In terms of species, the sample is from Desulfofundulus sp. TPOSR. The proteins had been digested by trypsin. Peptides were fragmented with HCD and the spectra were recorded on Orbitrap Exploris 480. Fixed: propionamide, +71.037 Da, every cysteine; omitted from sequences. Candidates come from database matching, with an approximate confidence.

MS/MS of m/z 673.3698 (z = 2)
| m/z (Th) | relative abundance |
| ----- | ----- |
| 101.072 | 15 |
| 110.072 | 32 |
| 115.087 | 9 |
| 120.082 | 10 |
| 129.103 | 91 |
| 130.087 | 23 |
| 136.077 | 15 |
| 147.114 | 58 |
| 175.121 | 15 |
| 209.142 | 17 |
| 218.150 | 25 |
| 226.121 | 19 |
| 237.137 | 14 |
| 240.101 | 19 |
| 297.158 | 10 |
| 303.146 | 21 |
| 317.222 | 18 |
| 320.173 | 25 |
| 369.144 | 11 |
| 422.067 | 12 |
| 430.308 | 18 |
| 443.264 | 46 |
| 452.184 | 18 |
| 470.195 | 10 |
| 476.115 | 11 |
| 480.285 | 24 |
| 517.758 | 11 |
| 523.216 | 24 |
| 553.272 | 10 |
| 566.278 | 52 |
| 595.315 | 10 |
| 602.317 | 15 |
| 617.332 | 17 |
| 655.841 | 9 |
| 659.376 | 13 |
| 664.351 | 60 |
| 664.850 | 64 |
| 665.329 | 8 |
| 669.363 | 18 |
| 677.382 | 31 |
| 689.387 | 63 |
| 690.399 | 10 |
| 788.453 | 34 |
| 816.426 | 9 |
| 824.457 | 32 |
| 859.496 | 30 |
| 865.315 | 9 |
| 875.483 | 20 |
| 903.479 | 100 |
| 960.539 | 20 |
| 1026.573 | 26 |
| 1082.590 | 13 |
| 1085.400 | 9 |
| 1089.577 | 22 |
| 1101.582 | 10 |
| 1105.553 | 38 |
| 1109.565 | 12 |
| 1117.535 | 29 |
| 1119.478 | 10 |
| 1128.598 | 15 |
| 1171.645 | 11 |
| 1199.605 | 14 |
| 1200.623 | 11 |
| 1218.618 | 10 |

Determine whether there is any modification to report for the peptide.
No modifications to list.

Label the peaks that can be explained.
b7 903.479; y1-H2O 129.103; parent-NH3²⁺ 664.850; parent-H2O²⁺ 664.351; y1 147.114; y4 443.264; b5 677.382; y9 1026.573; b2 320.173; y2 218.150; y1-NH3 130.087; b2-NH3 303.146; a7 875.483; y6 669.363; imm(Y) 136.077; imm(Q) 101.072; b9 1128.598; b10 1199.605; b5-H2O 659.376; imm(F) 120.082; int. PQA 297.158; y7 816.426

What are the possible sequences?
1. YRPIFPEPQAK: 0.99

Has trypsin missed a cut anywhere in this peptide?
None.

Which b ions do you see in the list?
b2, b5, b7, b9 and b10.

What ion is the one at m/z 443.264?
What appears at m/z 443.264 is y4, namely the last 4 residues (PQAK), charge 1+.